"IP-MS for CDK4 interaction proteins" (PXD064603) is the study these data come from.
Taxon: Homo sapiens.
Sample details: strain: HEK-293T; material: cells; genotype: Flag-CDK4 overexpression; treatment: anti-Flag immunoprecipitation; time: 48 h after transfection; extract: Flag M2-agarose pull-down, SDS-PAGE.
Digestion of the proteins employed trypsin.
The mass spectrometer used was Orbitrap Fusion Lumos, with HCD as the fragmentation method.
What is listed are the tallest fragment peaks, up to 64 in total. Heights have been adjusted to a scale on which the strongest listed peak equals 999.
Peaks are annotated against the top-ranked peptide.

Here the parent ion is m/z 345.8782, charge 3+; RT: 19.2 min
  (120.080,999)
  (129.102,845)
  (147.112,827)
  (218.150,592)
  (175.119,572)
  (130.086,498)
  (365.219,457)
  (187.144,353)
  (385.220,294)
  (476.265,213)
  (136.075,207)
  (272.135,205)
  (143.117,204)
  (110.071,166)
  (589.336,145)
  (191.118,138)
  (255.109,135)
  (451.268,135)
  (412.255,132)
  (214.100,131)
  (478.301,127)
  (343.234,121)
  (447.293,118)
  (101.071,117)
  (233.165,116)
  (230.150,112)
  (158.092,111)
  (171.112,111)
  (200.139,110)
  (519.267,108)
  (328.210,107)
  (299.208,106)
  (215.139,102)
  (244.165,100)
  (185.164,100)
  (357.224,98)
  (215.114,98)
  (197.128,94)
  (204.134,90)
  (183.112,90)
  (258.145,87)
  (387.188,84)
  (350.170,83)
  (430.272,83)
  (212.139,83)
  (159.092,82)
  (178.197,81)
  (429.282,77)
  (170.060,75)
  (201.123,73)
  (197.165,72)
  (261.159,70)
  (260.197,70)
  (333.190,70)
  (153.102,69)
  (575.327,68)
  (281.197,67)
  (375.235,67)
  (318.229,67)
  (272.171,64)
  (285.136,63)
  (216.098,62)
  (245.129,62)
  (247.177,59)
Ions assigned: imm F 120.080 | y1-18 129.102 | y1 147.112 | y2 218.150 | y1-17 130.086 | y3 365.219 | y5-17 589.336 | b4-18 412.255 | y4 478.301 | b3 343.234 | imm Q 101.071 | b2 230.150 | y2-18 200.139 | y3^2+ 183.112 | b2-18 212.139 | y2-17 201.123
Top hit: KTISQLFAK
Match confidence: very high, 99%
Modified residues: none
Chemical formula: C48H82N12O13
Calculated mass: 1034.6124 Da
Cleavages seen: 6 of 8
Residues the ladder does not order: K1-T2, S4-Q5